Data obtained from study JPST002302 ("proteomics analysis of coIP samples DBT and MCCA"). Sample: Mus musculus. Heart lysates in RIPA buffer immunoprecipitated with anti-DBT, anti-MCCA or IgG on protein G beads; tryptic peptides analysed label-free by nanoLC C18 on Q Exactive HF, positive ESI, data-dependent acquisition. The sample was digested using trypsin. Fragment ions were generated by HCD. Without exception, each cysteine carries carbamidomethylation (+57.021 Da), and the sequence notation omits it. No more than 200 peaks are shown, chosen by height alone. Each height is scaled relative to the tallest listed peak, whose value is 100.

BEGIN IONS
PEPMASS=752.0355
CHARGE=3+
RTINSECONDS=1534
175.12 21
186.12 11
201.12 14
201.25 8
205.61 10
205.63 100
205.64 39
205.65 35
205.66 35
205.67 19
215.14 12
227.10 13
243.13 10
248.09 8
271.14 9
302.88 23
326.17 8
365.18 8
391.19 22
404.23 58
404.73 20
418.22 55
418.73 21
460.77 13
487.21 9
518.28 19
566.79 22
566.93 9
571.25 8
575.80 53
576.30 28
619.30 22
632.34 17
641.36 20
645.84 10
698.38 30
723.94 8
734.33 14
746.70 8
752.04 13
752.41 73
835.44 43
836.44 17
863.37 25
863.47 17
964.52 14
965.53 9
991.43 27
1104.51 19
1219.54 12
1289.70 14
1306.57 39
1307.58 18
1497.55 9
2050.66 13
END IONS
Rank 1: IRELEGHISDLQEDLDSER
Posterior probability: 99%
Calculated mass: 2253.0873 Da
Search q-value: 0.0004
Protein's organism: Mus musculus
Residues the ladder does not order: I1-E5, L15-D16, S17-E18
Fragment assignments:
m/z 418.22: b7²⁺
m/z 575.80: b10²⁺
m/z 835.44: b7
m/z 1306.57: y11
m/z 698.38: b6
m/z 576.30: b10²⁺ isotope
m/z 991.43: y8
m/z 863.37: y7
m/z 566.79: b10-H2O²⁺
m/z 619.30: y5
m/z 391.19: y3
m/z 418.73: b7²⁺ isotope
m/z 175.12: y1
m/z 641.36: b5
m/z 518.28: b9²⁺
m/z 1104.51: y9
m/z 1307.58: y11 isotope
m/z 632.34: b11²⁺
m/z 836.44: b7 isotope
m/z 734.33: y6
m/z 201.12: IS internal
m/z 752.04: precursor³⁺
m/z 1219.54: y10
m/z 215.14: EL-CO internal
m/z 243.13: EL internal
m/z 487.21: y8-H2O²⁺